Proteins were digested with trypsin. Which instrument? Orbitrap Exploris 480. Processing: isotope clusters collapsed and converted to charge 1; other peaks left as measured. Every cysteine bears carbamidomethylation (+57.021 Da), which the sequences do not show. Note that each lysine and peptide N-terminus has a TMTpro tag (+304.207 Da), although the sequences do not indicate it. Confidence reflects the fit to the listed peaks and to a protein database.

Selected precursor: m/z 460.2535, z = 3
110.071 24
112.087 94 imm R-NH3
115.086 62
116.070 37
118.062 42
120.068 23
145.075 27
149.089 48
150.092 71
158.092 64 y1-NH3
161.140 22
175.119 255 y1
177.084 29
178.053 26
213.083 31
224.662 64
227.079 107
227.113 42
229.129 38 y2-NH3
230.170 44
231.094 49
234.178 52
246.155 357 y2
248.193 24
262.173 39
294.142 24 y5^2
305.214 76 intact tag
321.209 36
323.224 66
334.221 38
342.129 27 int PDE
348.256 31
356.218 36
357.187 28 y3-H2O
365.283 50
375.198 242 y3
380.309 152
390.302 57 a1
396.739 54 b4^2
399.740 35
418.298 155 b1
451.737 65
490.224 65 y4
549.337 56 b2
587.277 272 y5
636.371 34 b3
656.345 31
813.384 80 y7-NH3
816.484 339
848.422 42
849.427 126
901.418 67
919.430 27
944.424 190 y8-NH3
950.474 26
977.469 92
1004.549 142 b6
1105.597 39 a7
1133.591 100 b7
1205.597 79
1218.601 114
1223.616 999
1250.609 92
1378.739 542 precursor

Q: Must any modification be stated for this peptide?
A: None to report.

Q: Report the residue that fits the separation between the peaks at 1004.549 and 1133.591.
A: The interval measures 129.042 and matches glutamate (E), residue mass 129.043.

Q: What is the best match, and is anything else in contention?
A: IMSRPDEAR
Reliability: 0.99